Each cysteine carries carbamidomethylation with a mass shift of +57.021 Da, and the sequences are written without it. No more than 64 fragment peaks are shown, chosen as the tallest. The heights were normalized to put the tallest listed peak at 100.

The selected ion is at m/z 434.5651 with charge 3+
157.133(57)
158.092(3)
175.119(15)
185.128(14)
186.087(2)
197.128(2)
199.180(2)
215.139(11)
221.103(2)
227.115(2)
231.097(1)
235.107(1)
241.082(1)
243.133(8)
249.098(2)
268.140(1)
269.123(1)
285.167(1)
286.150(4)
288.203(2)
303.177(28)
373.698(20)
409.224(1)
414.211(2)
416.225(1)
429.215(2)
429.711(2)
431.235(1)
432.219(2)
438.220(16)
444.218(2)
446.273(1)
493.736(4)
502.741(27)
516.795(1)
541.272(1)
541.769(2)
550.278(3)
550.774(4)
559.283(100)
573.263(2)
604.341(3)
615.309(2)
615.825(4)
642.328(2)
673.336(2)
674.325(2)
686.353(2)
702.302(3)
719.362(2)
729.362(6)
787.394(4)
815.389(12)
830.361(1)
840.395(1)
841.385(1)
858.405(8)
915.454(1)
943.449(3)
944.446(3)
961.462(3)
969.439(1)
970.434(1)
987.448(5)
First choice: AILEESRAEQR
Match probability: 99%
Mods: none
Molecular formula: C53H92N18O20
Calculated monoisotopic mass: 1300.6735 Da
Matched intensity: 81%
Bonds covered: 8 of 10
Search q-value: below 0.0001
Protein's organism: Ruegeria pomeroyi
Assignments: a2 (157.133) | y1-NH3 (158.092) | y1 (175.119) | b2 (185.128) | int(LE-CO) (215.139) | int(LE) (243.133) | y2-H2O (285.167) | y2-NH3 (286.150) | y2 (303.177) | y6²⁺ (373.698) | y3-H2O (414.211) | y7-H2O²⁺ (429.215) | y7-NH3²⁺ (429.711) | y3 (432.219) | y7²⁺ (438.220) | int(ESRA) (444.218) | y8-H2O²⁺ (493.736) | y8²⁺ (502.741) | y9-H2O²⁺ (550.278) | y9-NH3²⁺ (550.774) | y9²⁺ (559.283) | y10²⁺ (615.825) | y5-NH3 (642.328) | y6-NH3 (729.362) | y7-NH3 (858.405) | y8-NH3 (987.448)

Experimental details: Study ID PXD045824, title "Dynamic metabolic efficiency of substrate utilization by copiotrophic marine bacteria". The study's record names Alteromonas macleodii and Ruegeria pomeroyi DSS-3. Recorded for this sample: strain: DSS-3; material: cells; medium: glucose + acetate. Proteolytic enzyme: trypsin. MS/MS acquired on Orbitrap Fusion.